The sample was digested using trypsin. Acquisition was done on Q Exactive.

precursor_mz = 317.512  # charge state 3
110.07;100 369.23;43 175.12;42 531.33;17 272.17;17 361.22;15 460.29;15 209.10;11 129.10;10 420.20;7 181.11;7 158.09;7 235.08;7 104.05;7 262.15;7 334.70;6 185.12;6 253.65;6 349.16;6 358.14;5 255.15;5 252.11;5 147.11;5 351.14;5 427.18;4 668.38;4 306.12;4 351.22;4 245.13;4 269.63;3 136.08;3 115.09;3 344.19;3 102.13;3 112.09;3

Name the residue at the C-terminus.
Arginine, written R.

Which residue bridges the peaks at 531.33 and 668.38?
The step is 137.05; histidine (H) has residue mass 137.06 and matches it.

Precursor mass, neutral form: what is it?
949.514 Da. Working: subtract the proton mass 1.00728 from the m/z, then multiply by 3.

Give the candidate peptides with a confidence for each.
{"APNHAVVSR": 0.99}

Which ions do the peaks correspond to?
H immonium 110.07
R-NH3 immonium 112.09
y_1-NH3 158.09
y_1 175.12
int(HA-CO) 181.11
int(HA) 209.10
y_2-NH3 245.13
int(NH) 252.11
a_3 255.15
y_2 262.15
y_6++ 334.70
y_3-NH3 344.19
int(PNH) 349.16
y_3 361.22
b_4 420.20
y_4 460.29
y_5 531.33
y_6 668.38

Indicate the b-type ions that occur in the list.
b4.

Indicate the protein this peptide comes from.
Serotransferrin (TF, P27425), residues 609 to 617; it is shared, with other genes numbering 5.

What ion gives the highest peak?
That peak, m/z 110.07, is H immonium: the immonium ion of histidine.

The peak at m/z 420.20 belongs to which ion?
m/z 420.20 is identified as b_4, representing the first 4 residues (APNH), charge 1+.